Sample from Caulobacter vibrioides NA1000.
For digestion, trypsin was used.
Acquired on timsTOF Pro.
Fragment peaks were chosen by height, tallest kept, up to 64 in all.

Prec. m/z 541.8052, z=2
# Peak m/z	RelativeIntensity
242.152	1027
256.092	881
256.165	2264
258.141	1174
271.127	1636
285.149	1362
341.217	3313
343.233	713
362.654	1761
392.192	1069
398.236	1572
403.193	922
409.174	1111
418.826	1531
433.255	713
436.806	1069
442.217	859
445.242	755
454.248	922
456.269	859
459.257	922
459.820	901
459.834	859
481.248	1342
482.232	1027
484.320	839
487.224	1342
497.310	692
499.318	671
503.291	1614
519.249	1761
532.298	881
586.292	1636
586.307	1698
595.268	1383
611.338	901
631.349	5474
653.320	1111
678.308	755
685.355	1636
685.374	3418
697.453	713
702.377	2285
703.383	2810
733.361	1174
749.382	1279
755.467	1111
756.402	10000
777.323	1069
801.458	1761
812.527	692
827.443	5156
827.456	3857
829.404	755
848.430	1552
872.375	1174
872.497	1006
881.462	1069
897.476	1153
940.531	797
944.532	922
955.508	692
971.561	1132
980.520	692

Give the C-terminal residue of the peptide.
Lysine, K.

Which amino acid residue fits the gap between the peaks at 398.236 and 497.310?
Observed difference: 99.074. Matching residue: valine (V). Residue mass: 99.068.

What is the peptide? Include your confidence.
1. AALAAVMNPPK (0.99)

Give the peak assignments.
y7 at 756.402, y8 at 827.443, y6 at 685.374, y3 at 341.217, b3 at 256.165, y5 at 586.307, b5 at 398.236, y9 at 940.531, b6 at 497.310

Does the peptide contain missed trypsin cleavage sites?
It has none.

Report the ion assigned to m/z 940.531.
m/z 940.531 is due to y9, that is, the last 9 residues (LAAVMNPPK), charge 1+.

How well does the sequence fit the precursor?
From the calculated m/z, 541.8050, an error of +0.4 ppm follows.